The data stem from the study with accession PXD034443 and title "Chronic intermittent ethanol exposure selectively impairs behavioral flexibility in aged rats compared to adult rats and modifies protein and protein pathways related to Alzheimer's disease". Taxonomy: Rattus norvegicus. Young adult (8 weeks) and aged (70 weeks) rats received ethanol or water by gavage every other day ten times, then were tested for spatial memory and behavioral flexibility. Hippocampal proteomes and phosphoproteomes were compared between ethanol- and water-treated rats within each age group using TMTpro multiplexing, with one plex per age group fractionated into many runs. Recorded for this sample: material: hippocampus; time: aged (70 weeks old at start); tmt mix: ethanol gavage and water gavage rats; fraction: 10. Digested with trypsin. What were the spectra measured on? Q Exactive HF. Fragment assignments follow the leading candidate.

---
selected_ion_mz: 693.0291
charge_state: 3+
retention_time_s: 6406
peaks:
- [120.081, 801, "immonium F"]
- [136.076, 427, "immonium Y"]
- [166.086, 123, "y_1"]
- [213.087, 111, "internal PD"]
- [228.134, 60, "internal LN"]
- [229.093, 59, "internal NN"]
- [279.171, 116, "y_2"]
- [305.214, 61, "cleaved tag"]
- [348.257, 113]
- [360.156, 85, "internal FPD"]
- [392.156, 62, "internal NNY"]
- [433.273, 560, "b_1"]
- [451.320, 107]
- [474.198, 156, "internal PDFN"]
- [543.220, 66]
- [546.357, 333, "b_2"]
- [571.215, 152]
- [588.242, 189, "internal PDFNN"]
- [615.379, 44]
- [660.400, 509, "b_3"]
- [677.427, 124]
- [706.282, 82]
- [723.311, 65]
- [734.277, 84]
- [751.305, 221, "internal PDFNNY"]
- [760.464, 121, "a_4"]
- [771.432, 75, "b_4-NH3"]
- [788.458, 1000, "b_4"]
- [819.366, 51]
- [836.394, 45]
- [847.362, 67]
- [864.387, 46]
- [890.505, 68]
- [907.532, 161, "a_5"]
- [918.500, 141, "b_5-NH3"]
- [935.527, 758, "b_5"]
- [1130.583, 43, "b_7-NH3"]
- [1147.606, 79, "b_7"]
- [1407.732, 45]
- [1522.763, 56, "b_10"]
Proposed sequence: (tmtpro)-QLNQFPDFNNYLIF [0.99]
Chemical formula: C93[13C]7H142N20[15N]2O26 | Mass error: +0.7 ppm | Intensity explained: 84% | Backbone bonds with an ion: 9 of 13 | From protein: Transportin 2 (Tnpo2, D3ZER6) | Position in protein: 37-50 | Termini: one end was not made by the enzyme